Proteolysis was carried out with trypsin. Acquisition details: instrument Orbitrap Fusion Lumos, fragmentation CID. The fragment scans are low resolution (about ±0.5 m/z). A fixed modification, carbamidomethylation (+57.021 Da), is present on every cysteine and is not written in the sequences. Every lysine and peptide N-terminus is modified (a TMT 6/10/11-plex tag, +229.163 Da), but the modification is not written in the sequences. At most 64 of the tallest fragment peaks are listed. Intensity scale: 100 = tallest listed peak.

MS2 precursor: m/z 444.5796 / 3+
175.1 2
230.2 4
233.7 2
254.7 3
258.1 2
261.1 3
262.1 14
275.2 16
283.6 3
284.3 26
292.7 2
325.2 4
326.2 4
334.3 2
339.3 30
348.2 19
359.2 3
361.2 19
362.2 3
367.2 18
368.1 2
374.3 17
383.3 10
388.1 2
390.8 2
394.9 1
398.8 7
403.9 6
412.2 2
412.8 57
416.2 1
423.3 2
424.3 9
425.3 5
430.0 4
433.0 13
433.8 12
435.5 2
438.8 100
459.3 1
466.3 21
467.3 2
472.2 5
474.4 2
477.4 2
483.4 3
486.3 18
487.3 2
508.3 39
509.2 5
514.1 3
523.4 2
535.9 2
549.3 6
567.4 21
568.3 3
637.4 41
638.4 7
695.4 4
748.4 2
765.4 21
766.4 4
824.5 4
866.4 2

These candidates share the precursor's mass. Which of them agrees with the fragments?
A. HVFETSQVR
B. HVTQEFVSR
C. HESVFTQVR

Candidate B. Matching the b and y ions to the spectrum gives 7 for A, 22 for B and 4 for C.

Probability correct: 0.99
Peak annotations: 175.1 -> y1; 233.7 -> b2 2+; 254.7 -> y4 2+; 262.1 -> y2; 284.3 -> b3 2+; 339.3 -> a1; 348.2 -> b4 2+; 361.2 -> y3; 362.2 -> y3 isotope; 367.2 -> b1; 368.1 -> b1 isotope; 374.3 -> y6-H2O 2+; 383.3 -> y6 2+; 412.8 -> b5 2+; 438.8 -> prec-H2O 3+; 466.3 -> b2; 467.3 -> b2 isotope; 483.4 -> y8 2+; 486.3 -> b6 2+; 508.3 -> y4; 509.2 -> y4 isotope; 549.3 -> b3-H2O; 567.4 -> b3; 568.3 -> b3 isotope; 637.4 -> y5; 638.4 -> y5 isotope; 695.4 -> b4; 748.4 -> y6-NH3; 765.4 -> y6; 766.4 -> y6 isotope; 824.5 -> b5; 866.4 -> y7